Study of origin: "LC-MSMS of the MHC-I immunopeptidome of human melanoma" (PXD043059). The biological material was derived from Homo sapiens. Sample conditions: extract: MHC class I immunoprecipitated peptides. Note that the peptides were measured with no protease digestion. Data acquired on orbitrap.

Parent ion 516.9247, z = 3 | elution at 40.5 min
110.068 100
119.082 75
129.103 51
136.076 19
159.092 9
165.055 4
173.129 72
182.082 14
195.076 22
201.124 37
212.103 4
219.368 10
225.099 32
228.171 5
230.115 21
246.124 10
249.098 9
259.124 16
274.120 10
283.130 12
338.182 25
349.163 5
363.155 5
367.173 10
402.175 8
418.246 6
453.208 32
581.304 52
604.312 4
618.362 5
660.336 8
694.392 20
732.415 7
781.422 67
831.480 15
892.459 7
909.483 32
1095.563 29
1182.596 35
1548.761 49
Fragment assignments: 136.076 is imm Y, 159.092 is imm W, 173.129 is int. SL-28, 182.082 is y1, 201.124 is int. SL, 212.103 is b2-18, 225.099 is int. HS, 230.115 is b2, 246.124 is int. SW-28, 274.120 is int. SW, 338.182 is y2, 349.163 is b3-18, 367.173 is b3, 453.208 is y3, 581.304 is y4, 660.336 is y10^2, 694.392 is y5, 781.422 is y6, 892.459 is y7-17, 909.483 is y7, 1095.563 is y8, 1182.596 is y9, 1548.761 is p
Match: TQHSWQSLKDRY
Est. probability: 0.99
Error: +2.7 ppm
Matched intensity: 63%
Cleavages seen: 10 of 11
Protein: Telomeric repeat-binding factor 2-interacting protein 1 (TERF2IP, Q9NYB0)
Position in protein: 173-184
Organism: Homo sapiens
Measured neutral mass: 1547.752 Da
Order not fixed by the main ion series: T1-Q2